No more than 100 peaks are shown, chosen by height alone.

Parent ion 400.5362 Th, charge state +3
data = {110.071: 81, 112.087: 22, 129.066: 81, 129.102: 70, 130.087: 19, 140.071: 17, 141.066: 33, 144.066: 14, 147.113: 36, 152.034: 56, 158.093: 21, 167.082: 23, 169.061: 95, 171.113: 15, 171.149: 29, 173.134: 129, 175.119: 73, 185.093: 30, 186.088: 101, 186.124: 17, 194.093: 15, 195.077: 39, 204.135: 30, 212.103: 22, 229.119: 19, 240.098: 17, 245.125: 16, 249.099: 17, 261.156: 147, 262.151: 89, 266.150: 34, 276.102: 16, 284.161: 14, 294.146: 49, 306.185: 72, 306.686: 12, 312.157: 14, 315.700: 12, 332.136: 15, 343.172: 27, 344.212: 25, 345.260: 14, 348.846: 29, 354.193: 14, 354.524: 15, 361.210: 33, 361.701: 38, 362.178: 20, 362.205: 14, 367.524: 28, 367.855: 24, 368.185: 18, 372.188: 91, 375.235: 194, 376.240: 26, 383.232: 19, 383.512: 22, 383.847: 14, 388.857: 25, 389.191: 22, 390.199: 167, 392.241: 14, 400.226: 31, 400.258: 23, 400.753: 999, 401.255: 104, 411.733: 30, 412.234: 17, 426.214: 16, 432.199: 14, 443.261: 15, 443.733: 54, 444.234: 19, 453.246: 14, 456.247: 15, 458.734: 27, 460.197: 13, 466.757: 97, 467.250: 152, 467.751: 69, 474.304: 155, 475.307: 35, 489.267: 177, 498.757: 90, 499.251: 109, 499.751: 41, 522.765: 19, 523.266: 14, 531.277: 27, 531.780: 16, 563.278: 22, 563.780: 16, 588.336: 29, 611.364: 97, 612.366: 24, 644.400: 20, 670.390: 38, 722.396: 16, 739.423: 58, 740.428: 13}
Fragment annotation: 175.119 y1+, 262.151 y2+, 375.235 y3+, 474.304 y4+, 611.364 y5+, 306.185 y5++, 739.423 y6+, 443.733 y7++, 186.088 b2+, 245.125 y2-NH3+, 722.396 y6-NH3+, 361.210 y6-H2O++, 361.701 y6-NH3++, 411.733 y7-CH4SO++, 498.757 y8-H2O++, 499.251 y8-NH3++, 563.278 y9-NH3++, 169.061 b2-NH3+, 158.093 a2+, 110.071 immonium H, 112.087 immonium R-NH3, 306.686 y5++ isotope, 362.205 y6-NH3++ isotope, 376.240 y3+ isotope, 412.234 y7-CH4SO++ isotope, 444.234 y7++ isotope, 475.307 y4+ isotope, 499.751 y8-NH3++ isotope, 563.780 y9-NH3++ isotope, 612.366 y5+ isotope, 740.428 y6+ isotope
Ranking:
* GQQM(ox)QHVISR: near certain
Mods: oxidation on M4 | Formula: C48H82N18O16S | Calculated monoisotopic mass: 1198.5877 Da | Precursor mass error: -0.8 ppm | Explained intensity: 32% | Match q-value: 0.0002 | Measured neutral mass: 1198.587 Da

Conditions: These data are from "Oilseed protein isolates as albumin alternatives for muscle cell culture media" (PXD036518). Protease: trypsin. The instrument was Orbitrap Exploris 480, and the fragmentation method was HCD.